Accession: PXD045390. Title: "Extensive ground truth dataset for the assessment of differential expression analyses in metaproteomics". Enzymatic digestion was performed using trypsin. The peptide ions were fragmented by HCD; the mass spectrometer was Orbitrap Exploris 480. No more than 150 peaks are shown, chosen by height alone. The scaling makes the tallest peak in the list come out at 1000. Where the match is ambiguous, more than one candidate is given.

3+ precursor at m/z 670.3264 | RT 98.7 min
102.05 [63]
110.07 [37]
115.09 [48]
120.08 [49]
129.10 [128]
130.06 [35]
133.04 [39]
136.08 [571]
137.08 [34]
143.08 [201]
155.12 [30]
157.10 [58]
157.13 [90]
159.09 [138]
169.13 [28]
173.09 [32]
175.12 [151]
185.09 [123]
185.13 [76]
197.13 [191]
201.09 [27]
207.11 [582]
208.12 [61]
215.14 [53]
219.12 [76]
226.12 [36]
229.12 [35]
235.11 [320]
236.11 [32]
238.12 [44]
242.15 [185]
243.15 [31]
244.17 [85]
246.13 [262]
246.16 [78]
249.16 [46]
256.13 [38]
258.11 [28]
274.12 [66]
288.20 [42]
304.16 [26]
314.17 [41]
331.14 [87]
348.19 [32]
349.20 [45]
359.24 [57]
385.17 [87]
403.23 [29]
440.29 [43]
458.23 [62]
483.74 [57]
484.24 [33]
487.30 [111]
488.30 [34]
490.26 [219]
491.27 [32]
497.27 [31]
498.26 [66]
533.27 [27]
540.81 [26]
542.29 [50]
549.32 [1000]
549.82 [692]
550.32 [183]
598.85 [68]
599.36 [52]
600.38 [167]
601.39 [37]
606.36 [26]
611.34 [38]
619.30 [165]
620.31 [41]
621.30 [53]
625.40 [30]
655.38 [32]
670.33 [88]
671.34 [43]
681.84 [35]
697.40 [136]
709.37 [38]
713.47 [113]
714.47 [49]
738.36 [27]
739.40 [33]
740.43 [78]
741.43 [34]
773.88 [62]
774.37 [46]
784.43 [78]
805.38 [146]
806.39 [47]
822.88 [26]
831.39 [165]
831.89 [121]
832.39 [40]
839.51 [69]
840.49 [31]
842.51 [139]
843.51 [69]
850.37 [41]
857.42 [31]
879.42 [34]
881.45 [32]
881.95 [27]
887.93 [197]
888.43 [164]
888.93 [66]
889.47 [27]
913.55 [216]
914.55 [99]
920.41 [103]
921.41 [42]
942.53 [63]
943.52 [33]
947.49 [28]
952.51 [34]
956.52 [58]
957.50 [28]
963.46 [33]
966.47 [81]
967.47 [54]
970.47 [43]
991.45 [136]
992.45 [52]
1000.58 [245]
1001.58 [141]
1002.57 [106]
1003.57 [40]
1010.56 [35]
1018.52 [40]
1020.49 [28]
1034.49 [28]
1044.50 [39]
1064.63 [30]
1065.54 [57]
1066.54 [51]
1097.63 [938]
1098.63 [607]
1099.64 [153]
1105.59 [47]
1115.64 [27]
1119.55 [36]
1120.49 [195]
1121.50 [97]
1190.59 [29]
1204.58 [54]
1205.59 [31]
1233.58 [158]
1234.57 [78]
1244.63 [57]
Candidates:
#1 AYLDANKLEADWESVER, 0.99
Mods: none; Elemental formula: C88H133N23O31; Precursor mass error: +1.8 ppm; Bond coverage: 14 of 16; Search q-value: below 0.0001; Neutral mass: 2007.957 Da
Labelled peaks: immonium E = 102.05, immonium Y = 136.08, immonium Y iso1 = 137.08, immonium W = 159.09, y1 = 175.12, a2 = 207.11, a2 iso1 = 208.12, b2 = 235.11, b2 iso1 = 236.11, y2 = 304.16, internal LEA = 314.17, b3 = 348.19, y3 = 403.23, y4 = 490.26, y4 iso1 = 491.27, y5 = 619.30, y5 iso1 = 620.31, y12^2 = 738.36, y13^2 = 773.88, y6 = 805.38, y6 iso1 = 806.39, y14-NH3^2 = 822.88, y14^2 = 831.39, y14^2 iso1 = 831.89, y14^2 iso2 = 832.39, y15-NH3^2 = 879.42, y15^2 = 887.93, y15^2 iso1 = 888.43, y15^2 iso2 = 888.93, b8 = 889.47, y7 = 920.41, y7 iso1 = 921.41, y8 = 991.45, y8 iso1 = 992.45, b9 = 1018.52, y9 = 1120.49, y9 iso1 = 1121.50, b11 = 1204.58, b11 iso1 = 1205.59, y10 = 1233.58, y10 iso1 = 1234.57
Likely interfering peptide: AAVPSAELLQAIR [z=2] - b2 = 143.08, b3 = 242.15, y2 = 288.20, y3 = 359.24, y4 = 487.30, b6 = 497.27, y5 = 600.38, y6 = 713.47, b8 = 739.40, y7 = 842.51, y8 = 913.55, y9 = 1000.58, y10 = 1097.63